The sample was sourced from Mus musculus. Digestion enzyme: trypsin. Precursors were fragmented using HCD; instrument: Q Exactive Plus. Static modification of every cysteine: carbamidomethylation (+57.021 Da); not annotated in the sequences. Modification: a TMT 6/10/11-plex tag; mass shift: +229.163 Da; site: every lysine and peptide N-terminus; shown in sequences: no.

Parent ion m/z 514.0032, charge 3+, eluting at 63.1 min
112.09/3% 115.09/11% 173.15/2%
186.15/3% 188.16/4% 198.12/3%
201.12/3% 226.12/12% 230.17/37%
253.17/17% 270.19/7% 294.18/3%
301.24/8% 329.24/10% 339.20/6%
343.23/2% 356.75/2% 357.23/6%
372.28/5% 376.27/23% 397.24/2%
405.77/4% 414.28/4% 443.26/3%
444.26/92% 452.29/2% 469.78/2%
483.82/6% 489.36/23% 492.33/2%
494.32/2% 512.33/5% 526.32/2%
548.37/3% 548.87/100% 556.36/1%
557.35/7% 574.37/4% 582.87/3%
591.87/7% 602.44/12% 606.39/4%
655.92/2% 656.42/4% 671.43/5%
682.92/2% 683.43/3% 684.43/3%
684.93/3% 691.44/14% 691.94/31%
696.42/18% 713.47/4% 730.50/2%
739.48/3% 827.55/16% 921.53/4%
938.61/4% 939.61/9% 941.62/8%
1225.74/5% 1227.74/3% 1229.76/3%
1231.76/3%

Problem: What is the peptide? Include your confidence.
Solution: VDIRPQLLK, secure, 99%

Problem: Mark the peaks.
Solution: 548.87 = y7^2+, 444.26 = b2, 230.17 = cleaved tag, 489.36 = y2, 376.27 = y1, 696.42 = b4-17, 827.55 = y5, 602.44 = y3, 226.12 = int(PQ), 329.24 = b1, 301.24 = a1, 270.19 = int(IR), 557.35 = b3, 357.23 = b4^2+, 339.20 = int(PQL), 483.82 = y6-17^2+, 606.39 = y8^2+, 713.47 = y4-17, 414.28 = y5^2+, 921.53 = b6-17, 405.77 = y5-17^2+, 198.12 = int(PQ-28), 112.09 = immonium R-17, 582.87 = b8^2+, 730.50 = y4, 397.24 = b5-17^2+, 469.78 = b6^2+, 492.33 = y6^2+, 452.29 = int(PQLL), 526.32 = b7^2+

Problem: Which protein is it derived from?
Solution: Heterochromatin protein 1-binding protein 3 (Hp1bp3, Q3TEA8), residues 294 to 302.

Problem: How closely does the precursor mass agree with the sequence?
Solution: Expected m/z 514.0044; deviation -2.3 ppm.

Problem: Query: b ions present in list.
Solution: b1, b2, b3, b4, b6, b7 and b8.

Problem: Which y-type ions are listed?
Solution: y1, y2, y3, y4, y5, y6, y7 and y8.